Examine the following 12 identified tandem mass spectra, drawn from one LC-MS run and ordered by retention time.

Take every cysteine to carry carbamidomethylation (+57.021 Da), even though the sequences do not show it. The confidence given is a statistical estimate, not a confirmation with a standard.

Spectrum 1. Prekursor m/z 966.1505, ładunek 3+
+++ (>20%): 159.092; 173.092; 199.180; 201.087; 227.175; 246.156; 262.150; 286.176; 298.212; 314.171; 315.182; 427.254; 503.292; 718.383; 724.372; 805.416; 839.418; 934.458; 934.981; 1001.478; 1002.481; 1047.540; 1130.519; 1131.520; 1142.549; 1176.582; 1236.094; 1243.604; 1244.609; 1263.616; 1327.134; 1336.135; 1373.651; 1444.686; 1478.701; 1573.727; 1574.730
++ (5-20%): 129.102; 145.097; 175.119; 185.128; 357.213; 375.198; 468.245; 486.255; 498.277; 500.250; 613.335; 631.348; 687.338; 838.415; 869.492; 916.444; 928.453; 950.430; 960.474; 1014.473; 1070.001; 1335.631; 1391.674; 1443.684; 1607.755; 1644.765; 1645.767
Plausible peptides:
1. ILAEWKQKYEESQSELESSQKEAR (very strong, 99%)
Mass error: +1.6 ppm
Bonds covered: 21 of 23
Fragment annotation: {"imm W": 159.092, "internal-AE-CO": 173.092, "y1": 175.119, "internal-LA": 185.128, "a2": 199.180, "internal-AE": 201.087, "b2": 227.175, "y2": 246.156, "b3": 298.212, "internal-LAE": 314.171, "internal-WK": 315.182, "y3": 375.198, "b4": 427.254, "internal-LAEW": 500.250, "y4": 503.292, "b5": 613.335, "y5": 631.348, "y12-H2O²⁺": 687.338, "y6": 718.383, "y7": 805.416, "b7": 869.492, "y8-H2O": 916.444, "y23³⁺": 928.453, "y8": 934.458, "y16²⁺": 950.430, "prec-NH3³⁺": 960.474, "y17²⁺": 1014.473, "y9": 1047.540, "y18-NH3²⁺": 1070.001, "y19²⁺": 1142.549, "y10": 1176.582, "y11": 1263.616, "y22²⁺": 1335.631, "y22²⁺+i": 1336.135, "y12-H2O": 1373.651, "y12": 1391.674, "y13": 1478.701, "y14": 1607.755}

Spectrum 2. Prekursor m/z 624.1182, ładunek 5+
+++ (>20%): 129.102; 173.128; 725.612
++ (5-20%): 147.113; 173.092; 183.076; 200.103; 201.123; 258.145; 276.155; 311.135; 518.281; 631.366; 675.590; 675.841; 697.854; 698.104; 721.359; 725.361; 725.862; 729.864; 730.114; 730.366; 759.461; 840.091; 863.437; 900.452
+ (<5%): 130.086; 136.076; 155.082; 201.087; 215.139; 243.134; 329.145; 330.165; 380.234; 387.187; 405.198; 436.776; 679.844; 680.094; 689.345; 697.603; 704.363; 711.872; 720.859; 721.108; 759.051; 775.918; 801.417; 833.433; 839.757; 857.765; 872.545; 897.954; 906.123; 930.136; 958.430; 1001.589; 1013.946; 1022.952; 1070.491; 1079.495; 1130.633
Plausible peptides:
1. SLEAQADKYSTKEDKYEEEIKLLEEK (very strong, 99%)
Mass error: +3.1 ppm
Bonds covered: 20 of 25
Fragment annotation: {"y1-H2O": 129.102, "y1-NH3": 130.086, "imm Y": 136.076, "y1": 147.113, "internal-EA-CO": 173.092, "a2": 173.128, "internal-EA-H2O": 183.076, "internal-AQ": 200.103, "internal-EA": 201.087, "b2": 201.123, "internal-LE-CO": 215.139, "internal-LE": 243.134, "y2-H2O": 258.145, "y2": 276.155, "internal-EAQ-H2O": 311.135, "internal-EAQ": 329.145, "b3": 330.165, "y6²⁺": 380.234, "y3-H2O": 387.187, "y3": 405.198, "y7²⁺": 436.776, "y4": 518.281, "y5": 631.366, "y17³⁺": 704.363, "y11²⁺": 711.872, "y6": 759.461, "y12²⁺": 775.918, "y19³⁺": 801.417, "y13²⁺": 833.433, "y20³⁺": 839.757, "y20³⁺+i": 840.091, "y21³⁺": 863.437, "y7": 872.545, "y14²⁺": 897.954, "y22³⁺": 906.123, "y8": 1001.589, "y9": 1130.633}

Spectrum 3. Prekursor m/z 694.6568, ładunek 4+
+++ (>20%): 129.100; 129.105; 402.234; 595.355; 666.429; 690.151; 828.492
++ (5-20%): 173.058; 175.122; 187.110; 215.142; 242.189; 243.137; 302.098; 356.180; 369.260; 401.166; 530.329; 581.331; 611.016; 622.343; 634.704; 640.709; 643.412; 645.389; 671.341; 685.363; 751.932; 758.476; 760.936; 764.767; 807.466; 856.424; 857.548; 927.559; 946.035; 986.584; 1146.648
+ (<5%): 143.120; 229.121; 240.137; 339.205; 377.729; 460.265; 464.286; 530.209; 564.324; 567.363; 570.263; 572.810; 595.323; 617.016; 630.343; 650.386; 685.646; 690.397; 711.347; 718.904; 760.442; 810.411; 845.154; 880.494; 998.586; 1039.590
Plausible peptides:
1. ELLKDVEVVRPLEKEAVGQLKPTGK (very strong, 99%)
Mass error: +2.7 ppm
Bonds covered: 12 of 24
Fragment annotation: {"y6³⁺": 215.142, "b2": 243.137, "y7-NH3²⁺": 377.729, "y4": 402.234, "y9²⁺": 464.286, "y5": 530.329, "y11²⁺": 564.324, "b5-H2O": 581.331, "b16³⁺": 617.016, "y6": 643.412, "y18³⁺": 650.386, "prec-H2O⁴⁺": 690.151, "prec-NH3⁴⁺": 690.397, "b13-H2O²⁺": 751.932, "b13²⁺": 760.936, "y21³⁺": 764.767, "y22³⁺": 807.466, "y8": 828.492, "y23³⁺": 845.154, "b15-H2O²⁺": 880.494, "y9": 927.559, "y19²⁺": 1039.590, "y21²⁺": 1146.648}

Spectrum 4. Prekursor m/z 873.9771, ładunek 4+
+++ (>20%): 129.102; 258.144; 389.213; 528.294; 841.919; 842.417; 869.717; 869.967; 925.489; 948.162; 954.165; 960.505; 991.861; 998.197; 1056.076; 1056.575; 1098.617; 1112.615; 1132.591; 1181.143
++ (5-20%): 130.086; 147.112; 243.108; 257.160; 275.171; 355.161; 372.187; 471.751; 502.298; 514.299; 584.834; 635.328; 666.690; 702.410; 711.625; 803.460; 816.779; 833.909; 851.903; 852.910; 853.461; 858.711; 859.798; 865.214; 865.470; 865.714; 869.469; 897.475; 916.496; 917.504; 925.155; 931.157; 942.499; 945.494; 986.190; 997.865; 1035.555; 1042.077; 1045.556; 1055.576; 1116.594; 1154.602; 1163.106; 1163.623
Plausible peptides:
1. SRKLAEQELIETSERVQLLHSQNTSLINQK (very strong, 99%)
Mass error: +2.8 ppm
Bonds covered: 15 of 29
Fragment annotation: {"y1-H2O": 129.102, "y1-NH3": 130.086, "y1": 147.112, "internal-QN": 243.108, "y2-H2O": 257.160, "y2-NH3": 258.144, "y2": 275.171, "y3-NH3": 372.187, "y3": 389.213, "b8²⁺": 471.751, "y4": 502.298, "b9²⁺": 528.294, "b10²⁺": 584.834, "y11²⁺": 635.328, "b17³⁺": 666.690, "y6": 702.410, "y7": 803.460, "b21³⁺": 816.779, "y15-NH3²⁺": 853.461, "prec-H2O⁴⁺": 869.469, "prec-NH3⁴⁺": 869.717, "prec-NH3⁴⁺+i": 869.967, "b23³⁺": 897.475, "y8": 917.504, "b24³⁺": 931.157, "b8": 942.499, "b26³⁺": 997.865, "b26³⁺+i": 998.197, "b27³⁺": 1035.555, "y9": 1045.556, "b9": 1055.576, "b18²⁺": 1056.076, "b18²⁺+i": 1056.575, "b19²⁺": 1112.615, "y10": 1132.591, "y20-NH3²⁺": 1154.602, "y20²⁺": 1163.106, "b20²⁺": 1181.143}

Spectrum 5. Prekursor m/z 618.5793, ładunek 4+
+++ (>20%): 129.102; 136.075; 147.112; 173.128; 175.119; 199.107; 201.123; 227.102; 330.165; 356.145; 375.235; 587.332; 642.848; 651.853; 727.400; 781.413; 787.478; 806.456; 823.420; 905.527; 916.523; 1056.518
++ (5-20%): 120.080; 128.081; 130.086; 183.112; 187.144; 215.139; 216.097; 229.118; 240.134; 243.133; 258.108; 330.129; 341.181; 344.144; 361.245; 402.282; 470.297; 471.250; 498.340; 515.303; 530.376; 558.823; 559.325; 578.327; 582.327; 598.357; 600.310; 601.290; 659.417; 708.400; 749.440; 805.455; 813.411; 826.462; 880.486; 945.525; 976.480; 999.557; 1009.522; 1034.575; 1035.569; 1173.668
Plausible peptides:
1. VKLEQQ(+0.98)VDDLEGSLEQEKKVR (strong, 90%)
2. VKLEQ(+0.98)QVDDLEGSLEQEKKVR (very weak, 5%)
The site of the modification is ambiguous.
Mass error: -1.4 ppm
Bonds covered: 16 of 20
Fragment annotation, assuming the first: {"y1": 175.119, "internal-VDD": 330.129, "internal-SLE": 330.165, "internal-Q(+0.98)VD": 344.144, "y3": 402.282, "b4": 470.297, "b8²⁺": 471.250, "y8²⁺": 515.303, "y4": 530.376, "y9²⁺": 558.823, "y9²⁺+i": 559.325, "y10-H2O²⁺": 578.327, "y10²⁺": 587.332, "b5": 598.357, "y11-H2O²⁺": 642.848, "y11²⁺": 651.853, "y5": 659.417, "y12²⁺": 708.400, "b6": 727.400, "y6": 787.478, "y14²⁺": 823.420, "b7": 826.462, "y7": 916.523, "b9": 1056.518, "y10": 1173.668}

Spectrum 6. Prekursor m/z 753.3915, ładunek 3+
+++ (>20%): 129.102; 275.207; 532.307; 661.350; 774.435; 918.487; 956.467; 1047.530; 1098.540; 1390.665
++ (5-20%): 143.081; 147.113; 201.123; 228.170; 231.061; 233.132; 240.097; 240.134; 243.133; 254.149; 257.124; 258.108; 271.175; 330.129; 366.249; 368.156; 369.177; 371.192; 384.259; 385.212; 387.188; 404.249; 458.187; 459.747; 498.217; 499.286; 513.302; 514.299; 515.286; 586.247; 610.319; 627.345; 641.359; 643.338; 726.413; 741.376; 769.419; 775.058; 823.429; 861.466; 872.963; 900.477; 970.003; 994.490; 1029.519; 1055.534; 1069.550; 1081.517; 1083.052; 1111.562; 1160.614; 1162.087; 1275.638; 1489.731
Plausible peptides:
1. (+43.01)-VKLEQQVDDLEGSLEQEKK (very strong, 99%)
Mass error: +3.9 ppm
Bonds covered: 18 of 18
Fragment annotation: {"y1-H2O": 129.102, "b1": 143.081, "y1": 147.113, "internal-SL": 201.123, "internal-DD": 231.061, "internal-EQ-H2O": 240.097, "internal-LE": 243.133, "b2-NH3": 254.149, "internal-QQ": 257.124, "internal-EQ": 258.108, "b2": 271.175, "y2": 275.207, "internal-VDD": 330.129, "b3-H2O": 366.249, "internal-LEQ": 371.192, "b3": 384.259, "b6²⁺": 385.212, "internal-LEGS": 387.188, "y3": 404.249, "internal-QVDD": 458.187, "y8²⁺": 459.747, "internal-KLEQ": 499.286, "b4": 513.302, "y4-H2O": 514.299, "y4-NH3": 515.286, "y4": 532.307, "b5": 641.359, "y5-H2O": 643.338, "y5": 661.350, "b6": 769.419, "y6": 774.435, "y7": 861.466, "y8-H2O": 900.477, "y8": 918.487, "y17²⁺": 994.490, "y9-H2O": 1029.519, "y9": 1047.530, "b9-NH3": 1081.517, "b9": 1098.540, "y10": 1160.614, "y11": 1275.638, "y12": 1390.665, "y13": 1489.731}

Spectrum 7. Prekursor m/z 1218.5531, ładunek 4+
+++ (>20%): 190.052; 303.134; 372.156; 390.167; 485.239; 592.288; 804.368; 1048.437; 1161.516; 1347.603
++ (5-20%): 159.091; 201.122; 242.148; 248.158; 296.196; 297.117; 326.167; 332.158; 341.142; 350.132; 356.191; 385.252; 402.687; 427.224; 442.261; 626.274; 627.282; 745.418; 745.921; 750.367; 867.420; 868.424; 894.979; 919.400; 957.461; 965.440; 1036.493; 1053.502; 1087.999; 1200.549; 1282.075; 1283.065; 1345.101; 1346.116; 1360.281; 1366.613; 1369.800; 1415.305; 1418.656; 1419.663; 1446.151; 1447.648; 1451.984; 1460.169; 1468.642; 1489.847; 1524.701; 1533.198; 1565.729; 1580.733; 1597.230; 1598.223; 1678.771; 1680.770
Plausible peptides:
1. (+42.01)-M(+15.99)LSLQYPDVYRDETAVQDYHGHKICDPYAWLEDPDSEQTK (strong, 90%)
Mass error: +0.6 ppm
Bonds covered: 13 of 39
Fragment annotation: {"imm W": 159.091, "b1": 190.052, "internal-LS": 201.122, "internal-LQ": 242.148, "y2": 248.158, "b2": 303.134, "b3-CH4SO": 326.167, "internal-PYA": 332.158, "b3-H2O": 372.156, "b3": 390.167, "y7²⁺": 402.687, "internal-LSLQ": 442.261, "b4-H2O": 485.239, "y5": 592.288, "y7": 804.368, "y8": 919.400, "y9": 1048.437, "y10": 1161.516, "y22²⁺": 1345.101, "y11": 1347.603, "y12": 1418.656, "y12+i": 1419.663, "b26²⁺": 1597.230, "y14": 1678.771}

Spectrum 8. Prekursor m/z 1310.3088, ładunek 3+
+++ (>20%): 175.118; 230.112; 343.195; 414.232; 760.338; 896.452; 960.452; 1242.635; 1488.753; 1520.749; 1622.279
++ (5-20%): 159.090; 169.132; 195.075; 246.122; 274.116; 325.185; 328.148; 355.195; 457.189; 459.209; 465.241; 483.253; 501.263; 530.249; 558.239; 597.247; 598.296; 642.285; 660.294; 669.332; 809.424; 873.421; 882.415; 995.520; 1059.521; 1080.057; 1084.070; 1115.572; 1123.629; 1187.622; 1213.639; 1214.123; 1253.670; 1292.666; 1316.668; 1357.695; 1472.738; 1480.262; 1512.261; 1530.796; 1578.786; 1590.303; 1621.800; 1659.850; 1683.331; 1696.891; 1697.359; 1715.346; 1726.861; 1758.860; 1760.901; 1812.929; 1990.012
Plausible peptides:
1. TQLASWSDPTEETGPVAGILDTETLEKVSITEAM(+15.99)HR (very strong, 99%)
Mass error: -0.1 ppm
Bonds covered: 22 of 35
Fragment annotation: {"imm W": 159.090, "y1": 175.118, "b2": 230.112, "internal-SW-CO": 246.122, "internal-SW": 274.116, "b3-H2O": 325.185, "internal-PTE": 328.148, "b3": 343.195, "internal-TGPV": 355.195, "b4": 414.232, "internal-PTEE": 457.189, "y3": 459.209, "b5-H2O": 483.253, "b5": 501.263, "y4": 530.249, "internal-PTEET": 558.239, "b6-H2O": 669.332, "y6": 760.338, "y7-CH4SO": 809.424, "y7": 873.421, "y8-CH4SO": 896.452, "y8": 960.452, "y9-CH4SO": 995.520, "y9": 1059.521, "y19²⁺": 1080.057, "y20²⁺": 1115.572, "y10": 1187.622, "y22²⁺": 1213.639, "y24²⁺": 1292.666, "y11": 1316.668, "y28-CH4SO²⁺": 1488.753, "y28-NH3²⁺": 1512.261, "y28²⁺": 1520.749, "y13": 1530.796, "y30²⁺": 1621.800, "y14": 1659.850, "y15-CH4SO": 1696.891, "b33-H2O²⁺": 1726.861, "y15": 1760.901}

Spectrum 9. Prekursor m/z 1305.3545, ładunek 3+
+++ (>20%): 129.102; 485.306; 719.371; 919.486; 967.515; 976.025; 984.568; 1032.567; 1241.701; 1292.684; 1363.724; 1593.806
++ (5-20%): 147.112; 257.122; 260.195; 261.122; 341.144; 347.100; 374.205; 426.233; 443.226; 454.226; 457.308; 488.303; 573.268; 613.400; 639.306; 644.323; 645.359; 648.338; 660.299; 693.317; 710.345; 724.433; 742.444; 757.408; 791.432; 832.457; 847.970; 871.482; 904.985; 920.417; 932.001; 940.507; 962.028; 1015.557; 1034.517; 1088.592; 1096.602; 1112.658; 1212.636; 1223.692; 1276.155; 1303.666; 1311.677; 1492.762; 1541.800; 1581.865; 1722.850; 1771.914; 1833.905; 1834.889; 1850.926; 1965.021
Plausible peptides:
1. KVSGIKEEIKEPENINAALQETEAPYISIACDLIK (very strong, 99%)
Mass error: +0.6 ppm
Bonds covered: 27 of 34
Fragment annotation: {"y1-H2O": 129.102, "y1": 147.112, "internal-NAA": 257.122, "y2": 260.195, "internal-PY": 261.122, "internal-PEN": 341.144, "internal-ACD": 347.100, "internal-PYI": 374.205, "internal-PENI": 454.226, "a5": 457.308, "b5": 485.306, "y4": 488.303, "b6": 613.400, "internal-PENINA": 639.306, "internal-PYISIA": 645.359, "y5": 648.338, "y6": 719.371, "b7-H2O": 724.433, "b7": 742.444, "b14²⁺": 791.432, "y7": 832.457, "b15²⁺": 847.970, "b8": 871.482, "b16²⁺": 904.985, "y8": 919.486, "b17-NH3²⁺": 932.001, "b17²⁺": 940.507, "b18-NH3²⁺": 967.515, "b18²⁺": 976.025, "b9": 984.568, "y9-NH3": 1015.557, "y9": 1032.567, "b20²⁺": 1096.602, "b10": 1112.658, "b11-H2O": 1223.692, "b11": 1241.701, "b23²⁺": 1276.155, "y11": 1292.684, "b24²⁺": 1311.677, "y12": 1363.724, "y13": 1492.762, "b28²⁺": 1541.800, "y14": 1593.806, "y15": 1722.850, "y31²⁺": 1771.914, "y16-NH3": 1833.905, "y16": 1850.926}

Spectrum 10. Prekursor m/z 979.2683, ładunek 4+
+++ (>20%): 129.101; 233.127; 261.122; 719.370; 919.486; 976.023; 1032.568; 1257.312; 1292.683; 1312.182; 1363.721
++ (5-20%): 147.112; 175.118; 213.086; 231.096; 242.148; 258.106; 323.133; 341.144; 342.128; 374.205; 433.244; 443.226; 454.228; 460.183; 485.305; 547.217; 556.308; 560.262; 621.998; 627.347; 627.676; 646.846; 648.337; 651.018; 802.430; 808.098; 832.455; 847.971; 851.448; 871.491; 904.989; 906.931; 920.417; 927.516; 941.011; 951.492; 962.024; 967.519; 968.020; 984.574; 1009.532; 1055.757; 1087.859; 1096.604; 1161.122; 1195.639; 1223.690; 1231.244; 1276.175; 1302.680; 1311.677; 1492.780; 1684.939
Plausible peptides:
1. KVSGIKEEIKEPENINAALQETEAPYISIACDLIK (very strong, 99%)
Mass error: +1.2 ppm
Bonds covered: 19 of 34
Fragment annotation: {"y1-H2O": 129.101, "y1": 147.112, "internal-ET-H2O": 213.086, "internal-ET": 231.096, "internal-PY-CO": 233.127, "internal-LQ": 242.148, "internal-QE": 258.106, "internal-PY": 261.122, "internal-PEN-H2O": 323.133, "internal-PEN": 341.144, "internal-PYI": 374.205, "internal-PENI": 454.228, "internal-IACD": 460.183, "b5": 485.305, "b17³⁺": 627.347, "b17³⁺+i": 627.676, "y11²⁺": 646.846, "y5": 648.337, "b18³⁺": 651.018, "y6": 719.370, "b22³⁺": 808.098, "y7": 832.455, "b15²⁺": 847.971, "b8": 871.491, "b16²⁺": 904.989, "y8": 919.486, "b18-NH3²⁺": 967.519, "b18-NH3²⁺+i": 968.020, "b18²⁺": 976.023, "b9": 984.574, "y9": 1032.568, "b20²⁺": 1096.604, "b21²⁺": 1161.122, "y10": 1195.639, "b11-H2O": 1223.690, "b23²⁺": 1276.175, "y11": 1292.683, "b24-H2O²⁺": 1302.680, "b24²⁺": 1311.677, "b24²⁺+i": 1312.182, "y12": 1363.721, "y13": 1492.780}

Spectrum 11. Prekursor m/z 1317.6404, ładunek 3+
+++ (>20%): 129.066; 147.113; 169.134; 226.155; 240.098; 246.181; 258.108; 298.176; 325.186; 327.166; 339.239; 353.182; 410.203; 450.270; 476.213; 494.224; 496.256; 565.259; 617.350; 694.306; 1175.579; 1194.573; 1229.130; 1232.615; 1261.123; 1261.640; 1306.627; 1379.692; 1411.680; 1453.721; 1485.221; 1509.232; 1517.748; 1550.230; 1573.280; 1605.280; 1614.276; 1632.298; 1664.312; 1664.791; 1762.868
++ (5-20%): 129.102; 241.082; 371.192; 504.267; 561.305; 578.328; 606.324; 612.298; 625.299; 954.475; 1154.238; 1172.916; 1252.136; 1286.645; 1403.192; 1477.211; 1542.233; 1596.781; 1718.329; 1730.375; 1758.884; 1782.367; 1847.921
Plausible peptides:
1. EQLGPVTQEFWDNLEKETEGLRQEM(+15.99)SKDLEEVK (strong, 90%)
Mass error: +2.6 ppm
Bonds covered: 11 of 32
Fragment annotation: {"y1-H2O": 129.102, "y1": 147.113, "b2-H2O": 240.098, "b2-NH3": 241.082, "y2": 246.181, "b2": 258.108, "internal-PVT": 298.176, "b3-H2O": 353.182, "b3": 371.192, "b4-H2O": 410.203, "y4": 504.267, "b6-H2O": 606.324, "y10²⁺": 612.298, "y5": 617.350, "y16²⁺": 954.475, "y21-CH4SO²⁺": 1229.130, "y21²⁺": 1261.123, "y23²⁺": 1411.680, "y24²⁺": 1485.221}

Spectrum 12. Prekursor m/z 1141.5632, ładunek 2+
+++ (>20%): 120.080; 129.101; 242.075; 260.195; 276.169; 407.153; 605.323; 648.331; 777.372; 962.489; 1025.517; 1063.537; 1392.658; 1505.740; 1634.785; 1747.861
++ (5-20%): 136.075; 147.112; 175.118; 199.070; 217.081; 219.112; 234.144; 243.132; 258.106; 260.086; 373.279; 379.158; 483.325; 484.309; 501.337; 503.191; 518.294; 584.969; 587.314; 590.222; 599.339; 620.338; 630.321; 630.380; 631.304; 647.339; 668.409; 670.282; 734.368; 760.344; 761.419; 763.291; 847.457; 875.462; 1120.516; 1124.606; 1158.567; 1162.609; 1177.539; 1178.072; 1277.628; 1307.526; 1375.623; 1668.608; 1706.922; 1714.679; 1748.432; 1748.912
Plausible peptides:
1. (+43.01)-SEFKLELDDVTSNMEQIIK (very strong, 99%)
Mass error: -1.3 ppm
Bonds covered: 17 of 18
Fragment annotation: {"imm F": 120.080, "y1-H2O": 129.101, "y1": 147.112, "b2-H2O": 242.075, "internal-LE": 243.132, "internal-EQ": 258.106, "b2": 260.086, "y2": 260.195, "internal-FK": 276.169, "y3": 373.279, "a3": 379.158, "b3": 407.153, "y4-H2O": 483.325, "y4-NH3": 484.309, "y4": 501.337, "internal-NMEQ": 503.191, "internal-EFKL": 518.294, "a5": 620.338, "b5-H2O": 630.321, "y5": 630.380, "b5-NH3": 631.304, "b5": 648.331, "b6-NH3": 760.344, "y6": 761.419, "b6": 777.372, "y7": 875.462, "y8": 962.489, "y9": 1063.537, "b9": 1120.516, "y10": 1162.609, "y11": 1277.628, "y12-NH3": 1375.623, "y12": 1392.658, "y13": 1505.740, "y14": 1634.785, "y15": 1747.861}

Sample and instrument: The origin of the sample is Homo sapiens. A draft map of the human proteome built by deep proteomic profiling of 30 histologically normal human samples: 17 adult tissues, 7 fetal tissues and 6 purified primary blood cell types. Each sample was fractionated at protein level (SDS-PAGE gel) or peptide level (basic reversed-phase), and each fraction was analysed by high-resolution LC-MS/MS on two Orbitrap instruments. Experimental condition: clinical group: histologically normal; time: fetal; material: heart; extract: basic reversed-phase peptide fractionation; method: basic reversed-phase fractionation, LTQ Orbitrap Elite; fraction: 08. Protein digestion was performed with trypsin. Fragmentation mode: HCD.